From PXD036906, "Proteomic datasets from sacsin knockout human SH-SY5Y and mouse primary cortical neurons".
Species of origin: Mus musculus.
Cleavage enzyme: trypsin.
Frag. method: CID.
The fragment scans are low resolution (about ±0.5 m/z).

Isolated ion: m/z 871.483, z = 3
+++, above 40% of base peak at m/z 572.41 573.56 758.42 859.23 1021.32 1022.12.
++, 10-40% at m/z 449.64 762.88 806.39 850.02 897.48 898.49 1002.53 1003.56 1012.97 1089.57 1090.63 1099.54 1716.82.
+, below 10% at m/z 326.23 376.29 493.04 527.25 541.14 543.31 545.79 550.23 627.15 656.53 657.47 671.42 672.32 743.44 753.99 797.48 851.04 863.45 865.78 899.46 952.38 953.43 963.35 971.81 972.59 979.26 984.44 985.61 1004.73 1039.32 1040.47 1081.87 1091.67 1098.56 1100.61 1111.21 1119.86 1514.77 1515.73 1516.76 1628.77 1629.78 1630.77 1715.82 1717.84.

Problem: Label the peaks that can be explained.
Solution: 376.29 is y1 +K[+229.1629], 572.41 is y3 +PV, 671.42 is y4 +V, 897.48 is y6 +PE, 449.64 is y6(2+), 1098.56 is y8 +NS, 762.88 is y12(2+), 543.31 is b3 +[+229.1629]-TLV, 743.44 is b5 +LS, 1002.53 is b7 +C[+57.0215]V, 1089.57 is b8 +S, 1514.77 is b12, 1628.77 is b13 +N, 1715.82 is b14 +S, 1021.32 is b17(2+) +PEV, 806.39 is y13(2+) or b13-18(2+), 573.56 is y3+i, 898.49 is y6+i

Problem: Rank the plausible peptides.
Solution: [+229.1629]-TLVLSC[+57.0215]VSPDNVNSPEVPVK[+229.1629] (confidence 99%)

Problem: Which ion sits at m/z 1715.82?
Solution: Identity of m/z 1715.82: b14 - the first 14 residues (TLVLSCVSPDNVNS), charge 1+.

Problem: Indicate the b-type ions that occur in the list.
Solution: b3, b5, b7, b8, b12, b13, b14 and b17.